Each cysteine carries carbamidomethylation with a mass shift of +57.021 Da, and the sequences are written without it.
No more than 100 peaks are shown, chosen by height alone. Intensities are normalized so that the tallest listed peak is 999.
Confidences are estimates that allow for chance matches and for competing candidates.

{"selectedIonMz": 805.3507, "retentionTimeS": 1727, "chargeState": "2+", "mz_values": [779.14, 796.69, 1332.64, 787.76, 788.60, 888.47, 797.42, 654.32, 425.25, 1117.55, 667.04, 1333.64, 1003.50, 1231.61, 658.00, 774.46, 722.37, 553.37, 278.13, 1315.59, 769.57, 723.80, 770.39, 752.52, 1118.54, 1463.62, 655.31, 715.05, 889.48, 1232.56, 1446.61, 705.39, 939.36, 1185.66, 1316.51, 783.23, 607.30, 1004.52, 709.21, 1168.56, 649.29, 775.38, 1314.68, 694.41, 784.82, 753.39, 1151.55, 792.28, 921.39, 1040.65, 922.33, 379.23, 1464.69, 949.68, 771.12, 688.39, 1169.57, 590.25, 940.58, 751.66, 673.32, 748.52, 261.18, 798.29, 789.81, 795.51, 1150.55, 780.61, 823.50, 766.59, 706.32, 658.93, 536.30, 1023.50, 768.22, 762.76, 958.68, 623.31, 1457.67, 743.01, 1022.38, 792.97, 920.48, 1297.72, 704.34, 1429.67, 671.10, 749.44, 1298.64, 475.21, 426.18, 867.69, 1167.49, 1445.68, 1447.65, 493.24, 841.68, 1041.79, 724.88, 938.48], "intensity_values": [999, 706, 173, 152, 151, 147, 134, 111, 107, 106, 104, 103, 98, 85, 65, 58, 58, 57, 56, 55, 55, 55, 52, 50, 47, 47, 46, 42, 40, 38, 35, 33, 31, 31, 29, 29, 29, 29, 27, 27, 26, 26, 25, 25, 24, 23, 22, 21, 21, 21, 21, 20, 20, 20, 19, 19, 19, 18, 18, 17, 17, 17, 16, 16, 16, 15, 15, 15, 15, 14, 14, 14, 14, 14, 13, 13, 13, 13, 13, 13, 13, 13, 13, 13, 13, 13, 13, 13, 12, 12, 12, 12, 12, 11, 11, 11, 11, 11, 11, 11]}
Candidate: YNTNNDSFTQFMK (high)
Elemental formula: C70H100N18O24S
Calculated monoisotopic mass: 1608.6879 Da
Precursor error: -0.6 ppm
Matched intensity: 43%
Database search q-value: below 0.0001
Order not shown by the fragments: Y1-N2, S7-F8, F11-M12
Peak labels: 425.25 [y3], 553.37 [y4], 654.32 [y5], 888.47 [y7], 1003.50 [y8], 1117.55 [y9], 1231.61 [y10], 667.04 [y11^2], 607.30 [b5], 722.37 [b6], 1185.66 [b10], 1463.62 [b12], 705.39 [b6-NH3], 792.28 [b7-NH3], 939.36 [b8-NH3], 1168.56 [b10-NH3], 694.41 [a6], 1332.64 [y11 or b11], 796.69 [parent-H2O^2], 426.18 [y3 M+1], 655.31 [y5 M+1], 706.32 [b6-NH3 M+1], 889.48 [y7 M+1], 1004.52 [y8 M+1], 1118.54 [y9 M+1], 1169.57 [b10-NH3 M+1], 1232.56 [y10 M+1], 1464.69 [b12 M+1]

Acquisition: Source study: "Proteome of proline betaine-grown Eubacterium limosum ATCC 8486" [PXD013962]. Organism: Eubacterium limosum. Anaerobic cultures harvested at OD600 0.45; cryogrinding, RIPA and urea/thiourea lysis, TCA precipitation, trypsin digestion; 2D LC (high-pH C18, 8 fractions, then low-pH C18) on Orbitrap Fusion with CID/ETD ion-trap MS2. The sample: strain: ATCC 8486; material: cells; medium: defined medium with 50 mM proline betaine; treatment: growth substrate proline betaine. Digestion protease: trypsin. The experiment used Orbitrap Fusion as its mass spectrometer. Fragments were measured at unit resolution, so match them within 0.5 m/z.